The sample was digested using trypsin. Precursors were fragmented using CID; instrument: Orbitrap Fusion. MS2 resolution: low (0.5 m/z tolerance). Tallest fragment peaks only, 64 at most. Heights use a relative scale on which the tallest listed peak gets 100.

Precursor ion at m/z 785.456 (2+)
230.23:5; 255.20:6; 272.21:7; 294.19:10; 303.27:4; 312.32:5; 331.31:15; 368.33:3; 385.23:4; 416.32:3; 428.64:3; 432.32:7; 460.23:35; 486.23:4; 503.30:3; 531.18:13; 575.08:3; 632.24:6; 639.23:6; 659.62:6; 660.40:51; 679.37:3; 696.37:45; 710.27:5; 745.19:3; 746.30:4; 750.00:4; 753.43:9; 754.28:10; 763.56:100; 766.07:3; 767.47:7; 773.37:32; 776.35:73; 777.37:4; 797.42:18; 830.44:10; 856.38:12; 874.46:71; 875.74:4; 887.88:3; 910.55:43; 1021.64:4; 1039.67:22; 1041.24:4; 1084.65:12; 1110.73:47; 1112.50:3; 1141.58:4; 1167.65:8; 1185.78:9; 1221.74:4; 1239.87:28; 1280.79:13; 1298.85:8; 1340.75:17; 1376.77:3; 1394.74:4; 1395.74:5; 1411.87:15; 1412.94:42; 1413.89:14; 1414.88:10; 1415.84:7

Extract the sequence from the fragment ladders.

The uncharged mass of the precursor at m/z 785.456 (2+) is 1568.897 Da.

The y ions, taken from the C-terminus, build up from water plus a proton (19.018):
y2 272.21: +253.19 = a gap (could be P + R, in either order)
y3 385.23: +113.02 = L/I
y4 486.23: +101.00 = T
y6 696.37: +210.14 = a gap (could be L/I + P, in either order)
y7 797.42: +101.05 = T
y8 910.55: +113.13 = L/I
y9 1039.67: +129.12 = E
y10 1110.73: +71.06 = A
y11 1239.87: +129.14 = E
The whole peptide (MH+) lies 330.03 above the last y ion, matching T with the terminal +229.16

b ladder (N-terminus first), start = proton (1.007):
b1 331.31: +330.30 = T with the terminal +229.16
b2 460.23: +128.92 = E
b3 531.18: +70.95 = A
b4 660.40: +129.22 = E
b5 773.37: +112.97 = L/I
b6 874.46: +101.09 = T
b8 1084.65: +210.19 = a gap (could be L/I + P, in either order)
b9 1185.78: +101.13 = T
b10 1298.85: +113.07 = L/I
b11 1395.74: +96.89 = P
Gap from the last b ion to MH+ - H2O: 156.15 = R

Partial sequence: [+229.1629]-TEAELT(210.19 Da)TLPR. I and L are not distinguished.

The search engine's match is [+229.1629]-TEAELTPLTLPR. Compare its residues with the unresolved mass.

PL accounts for the 210.19 gap (calc. 210.137).
Whole peptide: calculated 1568.898 Da, measured 1568.897.

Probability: 99%
Fragment ions:
mz,ion
776.35,precursor-H2O++
874.46,b6
660.40,b4
1110.73,y10
696.37,y6
910.55,y8
460.23,b2
773.37,b5
1239.87,y11
1039.67,y9
797.42,y7
331.31,b1
531.18,b3
1280.79,b10-H2O
856.38,b6-H2O
1084.65,b8
1185.78,b9
1298.85,b10
1167.65,b9-H2O
432.32,a2
272.21,y2
632.24,a4
255.20,y2-NH3
1395.74,b11
1221.74,y11-H2O
303.27,a1
385.23,y3
486.23,y4
1021.64,y9-H2O
679.37,y6-NH3
368.33,y3-NH3
503.30,a3